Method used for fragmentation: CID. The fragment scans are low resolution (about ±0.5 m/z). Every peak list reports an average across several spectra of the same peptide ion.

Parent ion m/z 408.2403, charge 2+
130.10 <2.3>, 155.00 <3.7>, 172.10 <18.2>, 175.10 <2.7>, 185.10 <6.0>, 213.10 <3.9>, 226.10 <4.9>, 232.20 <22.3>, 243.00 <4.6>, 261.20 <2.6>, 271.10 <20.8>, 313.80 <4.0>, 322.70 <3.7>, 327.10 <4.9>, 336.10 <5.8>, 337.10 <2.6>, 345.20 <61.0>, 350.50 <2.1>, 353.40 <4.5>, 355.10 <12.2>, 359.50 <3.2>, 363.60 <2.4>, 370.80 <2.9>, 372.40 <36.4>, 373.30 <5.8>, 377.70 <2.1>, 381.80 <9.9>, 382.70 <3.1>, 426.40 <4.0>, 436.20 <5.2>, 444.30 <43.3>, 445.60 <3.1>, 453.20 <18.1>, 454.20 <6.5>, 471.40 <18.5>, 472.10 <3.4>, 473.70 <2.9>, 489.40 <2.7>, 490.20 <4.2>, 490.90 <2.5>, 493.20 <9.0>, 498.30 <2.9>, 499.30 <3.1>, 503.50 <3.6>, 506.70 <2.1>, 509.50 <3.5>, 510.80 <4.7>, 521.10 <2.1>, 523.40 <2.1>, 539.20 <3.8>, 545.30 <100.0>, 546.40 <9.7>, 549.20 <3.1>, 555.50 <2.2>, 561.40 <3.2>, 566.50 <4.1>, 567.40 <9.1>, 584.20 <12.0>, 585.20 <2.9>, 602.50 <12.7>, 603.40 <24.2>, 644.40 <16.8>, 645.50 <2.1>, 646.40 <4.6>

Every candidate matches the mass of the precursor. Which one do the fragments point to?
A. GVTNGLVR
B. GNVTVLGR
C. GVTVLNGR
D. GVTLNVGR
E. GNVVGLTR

B.

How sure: 99%
Ions assigned: 545.30 -> y5 | 345.20 -> y3 | 444.30 -> y4 | 232.20 -> y2 | 271.10 -> b3 | 471.40 -> b5 | 172.10 -> b2 | 453.20 -> b5-18 | 644.40 -> y6 | 355.10 -> b4-17 | 584.20 -> b6 | 546.40 -> y5 13C | 567.40 -> b6-17 | 155.00 -> b2-17 | 585.20 -> b6 13C | 175.10 -> y1 | 645.50 -> y6 13C